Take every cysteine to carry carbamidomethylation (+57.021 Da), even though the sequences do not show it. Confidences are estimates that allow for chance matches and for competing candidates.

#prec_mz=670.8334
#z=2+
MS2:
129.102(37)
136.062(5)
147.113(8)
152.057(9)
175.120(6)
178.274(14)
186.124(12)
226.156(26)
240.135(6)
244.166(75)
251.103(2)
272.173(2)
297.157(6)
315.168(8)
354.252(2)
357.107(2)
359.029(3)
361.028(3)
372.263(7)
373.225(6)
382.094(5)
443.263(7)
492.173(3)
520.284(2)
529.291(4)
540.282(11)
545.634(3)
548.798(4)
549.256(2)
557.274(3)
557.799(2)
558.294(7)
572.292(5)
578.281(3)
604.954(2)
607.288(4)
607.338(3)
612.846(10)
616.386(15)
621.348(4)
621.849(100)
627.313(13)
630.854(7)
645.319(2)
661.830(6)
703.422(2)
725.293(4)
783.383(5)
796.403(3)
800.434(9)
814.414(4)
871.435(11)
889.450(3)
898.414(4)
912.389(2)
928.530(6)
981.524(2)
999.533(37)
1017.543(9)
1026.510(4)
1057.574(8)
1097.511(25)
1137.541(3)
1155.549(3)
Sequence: GKEKDS(+79.97)PFKPK (prob. 99%)
Modifications: phosphorylation on S6 | Error: -1.1 ppm | Explained intensity: 79% | Cleavages seen: 8 of 10
Fragment assignments:
129.102  y1-H2O
147.113  y1
186.124  b2
226.156  y2-H2O
244.166  y2
297.157  b3-H2O
315.168  b3
354.252  y3-H2O
372.263  y3
373.225  int(PFK)
443.263  b4
529.291  y9-H3PO4²⁺
540.282  b5-H2O
548.798  b10-H3PO4²⁺
549.256  b9²⁺
558.294  b5
578.281  y9²⁺
616.386  y5
621.849  precursor-H3PO4²⁺
627.313  b6-H3PO4
661.830  precursor-H2O²⁺
725.293  b6
783.383  y6
800.434  y7-H3PO4
871.435  b8-H3PO4
898.414  y7
928.530  y8-H3PO4
999.533  b9-H3PO4
1026.510  y8
1057.574  y9-H3PO4
1097.511  b9
1137.541  y9-H2O
1155.549  y9

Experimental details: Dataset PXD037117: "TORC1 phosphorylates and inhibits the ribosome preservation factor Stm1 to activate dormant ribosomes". Species listed for the study: Saccharomyces cerevisiae and Homo sapiens. Conditions of this sample: extract: phosphopeptides (Fe(III)-IMAC enrichment). The measurements were made on Orbitrap Fusion Lumos.